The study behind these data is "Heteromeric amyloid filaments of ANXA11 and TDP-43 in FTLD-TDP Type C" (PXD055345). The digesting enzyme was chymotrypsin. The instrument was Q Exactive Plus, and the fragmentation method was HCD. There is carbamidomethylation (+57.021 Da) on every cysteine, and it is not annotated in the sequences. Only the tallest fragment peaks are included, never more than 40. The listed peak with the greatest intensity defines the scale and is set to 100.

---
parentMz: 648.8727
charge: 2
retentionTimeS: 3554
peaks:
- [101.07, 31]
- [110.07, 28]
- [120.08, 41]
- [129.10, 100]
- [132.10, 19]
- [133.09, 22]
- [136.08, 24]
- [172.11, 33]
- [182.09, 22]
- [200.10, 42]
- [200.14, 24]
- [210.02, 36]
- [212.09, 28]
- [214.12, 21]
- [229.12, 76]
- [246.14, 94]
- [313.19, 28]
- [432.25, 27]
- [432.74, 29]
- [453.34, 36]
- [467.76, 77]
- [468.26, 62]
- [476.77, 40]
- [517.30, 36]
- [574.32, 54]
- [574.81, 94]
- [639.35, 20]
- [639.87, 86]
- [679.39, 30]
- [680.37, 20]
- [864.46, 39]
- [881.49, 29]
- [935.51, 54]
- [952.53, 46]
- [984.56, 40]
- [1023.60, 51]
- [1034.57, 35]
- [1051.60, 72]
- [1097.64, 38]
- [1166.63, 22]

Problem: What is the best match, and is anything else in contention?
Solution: QAIQRVGQAVNL
Assignment confidence: 99%

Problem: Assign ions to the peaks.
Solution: 132.10 = y1; 246.14 = y2; 984.56 = y9; 1097.64 = y10; 200.10 = b2; 313.19 = b3; 881.49 = b8; 952.53 = b9; 476.77 = b9++; 1051.60 = b10; 229.12 = y2-NH3; 182.09 = b2-H2O; 679.39 = b6-NH3; 864.46 = b8-NH3; 432.25 = b8-H2O++; 432.74 = b8-NH3++; 935.51 = b9-NH3; 467.76 = b9-H2O++; 468.26 = b9-NH3++; 1034.57 = b10-NH3; 517.30 = b10-H2O++; 574.32 = b11-H2O++; 574.81 = b11-NH3++; 101.07 = a1; 172.11 = a2; 1023.60 = a10; 639.87 = prec-H2O++; 214.12 = int. VN

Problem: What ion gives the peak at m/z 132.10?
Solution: The signal at m/z 132.10 is annotated y1: the last residue (L), charge 1+.

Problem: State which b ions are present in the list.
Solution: b2, b3, b8, b9 and b10.